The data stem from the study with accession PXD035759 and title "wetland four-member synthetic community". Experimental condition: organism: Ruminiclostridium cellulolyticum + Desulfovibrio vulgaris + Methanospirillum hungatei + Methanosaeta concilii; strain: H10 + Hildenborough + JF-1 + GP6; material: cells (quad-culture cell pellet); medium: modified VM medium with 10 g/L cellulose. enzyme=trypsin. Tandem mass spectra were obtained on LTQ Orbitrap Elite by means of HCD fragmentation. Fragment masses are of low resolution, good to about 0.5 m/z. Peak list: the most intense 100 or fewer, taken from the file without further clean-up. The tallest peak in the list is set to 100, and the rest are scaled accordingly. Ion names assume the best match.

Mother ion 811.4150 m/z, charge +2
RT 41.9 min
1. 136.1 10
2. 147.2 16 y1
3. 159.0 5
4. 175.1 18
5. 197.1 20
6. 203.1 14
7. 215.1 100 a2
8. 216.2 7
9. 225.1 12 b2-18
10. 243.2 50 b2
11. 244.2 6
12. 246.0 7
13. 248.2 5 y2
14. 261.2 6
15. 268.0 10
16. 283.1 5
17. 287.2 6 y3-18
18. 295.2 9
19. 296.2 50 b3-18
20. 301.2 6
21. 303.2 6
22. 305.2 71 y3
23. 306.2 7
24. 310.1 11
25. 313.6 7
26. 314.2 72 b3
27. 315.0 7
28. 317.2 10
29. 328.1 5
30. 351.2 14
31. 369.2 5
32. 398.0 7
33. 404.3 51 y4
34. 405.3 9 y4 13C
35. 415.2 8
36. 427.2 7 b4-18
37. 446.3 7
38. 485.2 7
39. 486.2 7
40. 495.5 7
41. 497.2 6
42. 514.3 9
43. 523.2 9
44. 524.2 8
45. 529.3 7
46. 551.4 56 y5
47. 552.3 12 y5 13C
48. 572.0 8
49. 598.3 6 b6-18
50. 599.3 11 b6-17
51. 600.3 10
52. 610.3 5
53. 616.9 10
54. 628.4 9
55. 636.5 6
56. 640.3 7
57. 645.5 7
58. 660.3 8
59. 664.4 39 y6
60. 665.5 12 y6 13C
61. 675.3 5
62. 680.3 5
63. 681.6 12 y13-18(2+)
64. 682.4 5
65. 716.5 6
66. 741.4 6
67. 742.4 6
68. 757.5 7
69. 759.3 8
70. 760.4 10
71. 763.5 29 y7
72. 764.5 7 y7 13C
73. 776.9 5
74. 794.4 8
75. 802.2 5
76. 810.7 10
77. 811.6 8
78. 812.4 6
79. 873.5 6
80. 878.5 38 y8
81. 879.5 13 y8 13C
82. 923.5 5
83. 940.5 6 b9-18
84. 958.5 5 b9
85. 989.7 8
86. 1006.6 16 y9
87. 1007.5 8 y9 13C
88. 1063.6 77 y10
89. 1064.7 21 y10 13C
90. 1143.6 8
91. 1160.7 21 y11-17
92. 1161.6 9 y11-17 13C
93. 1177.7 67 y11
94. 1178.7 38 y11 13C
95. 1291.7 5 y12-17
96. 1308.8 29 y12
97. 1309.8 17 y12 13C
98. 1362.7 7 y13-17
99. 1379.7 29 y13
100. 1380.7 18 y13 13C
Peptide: EIAMNGQDVLFVGTK [very strong, 99%]
PTMs: none | Molecular formula: C71H116N18O23S | Calculated mass: 1620.8181 Da | Precursor error: -1.7 ppm | Bonds covered: 13 of 14 | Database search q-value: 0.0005 | Protein: Small ribosomal subunit protein uS2 (rpsB, B8I6D2) | Location: 59-73 | Precursor neutral mass: 1620.815 Da | Order not fixed by the main ion series: E1-I2